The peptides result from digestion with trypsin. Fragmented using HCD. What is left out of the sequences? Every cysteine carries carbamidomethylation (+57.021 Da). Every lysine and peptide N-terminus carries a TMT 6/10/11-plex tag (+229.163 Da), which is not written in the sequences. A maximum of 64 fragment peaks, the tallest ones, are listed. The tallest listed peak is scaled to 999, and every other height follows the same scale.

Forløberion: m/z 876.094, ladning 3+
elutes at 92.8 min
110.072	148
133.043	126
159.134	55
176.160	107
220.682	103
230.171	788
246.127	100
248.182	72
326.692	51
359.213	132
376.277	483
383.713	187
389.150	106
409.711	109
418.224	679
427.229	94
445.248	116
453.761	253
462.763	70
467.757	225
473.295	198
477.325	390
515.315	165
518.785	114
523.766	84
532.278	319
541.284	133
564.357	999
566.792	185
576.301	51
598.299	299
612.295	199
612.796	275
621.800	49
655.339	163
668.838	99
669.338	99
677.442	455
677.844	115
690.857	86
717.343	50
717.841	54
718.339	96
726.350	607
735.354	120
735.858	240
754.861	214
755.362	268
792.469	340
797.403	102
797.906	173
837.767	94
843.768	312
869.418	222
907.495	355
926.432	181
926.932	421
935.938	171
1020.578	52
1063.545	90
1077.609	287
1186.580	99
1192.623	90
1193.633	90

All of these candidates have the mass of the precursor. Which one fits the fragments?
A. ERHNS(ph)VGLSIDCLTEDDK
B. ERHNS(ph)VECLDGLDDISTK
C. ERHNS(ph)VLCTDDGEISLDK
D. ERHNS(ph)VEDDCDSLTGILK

Answer: B (ERHNS(ph)VECLDGLDDISTK).

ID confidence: 99%
Fragment assignments:
* 376.28 = y1
* 477.33 = y2
* 564.36 = y3
* 677.44 = y4
* 792.47 = y5
* 907.50 = y6
* 1020.58 = y7
* 1077.61 = y8
* 1192.62 = y9
* 359.21 = b1
* 515.32 = b2
* 326.69 = b3^2+
* 383.71 = b4^2+
* 445.25 = y6-H2O^2+
* 418.22 = b5-H3PO4^2+
* 467.76 = b6-H3PO4^2+
* 1063.55 = b7-H3PO4
* 532.28 = b7-H3PO4^2+
* 612.30 = b8-H3PO4^2+
* 668.84 = b9-H3PO4^2+
* 726.35 = b10-H3PO4^2+
* 754.86 = b11-H3PO4^2+
* 926.43 = b14-H3PO4^2+
* 389.15 = int(VEC)
* 110.07 = Imm-H
* 133.04 = Imm-C(cam)
* 230.17 = cleaved tag
* 612.80 = b8-H3PO4^2+ iso1
* 669.34 = b9-H3PO4^2+ iso1
* 755.36 = b11-H3PO4^2+ iso1
* 1193.63 = y9 iso1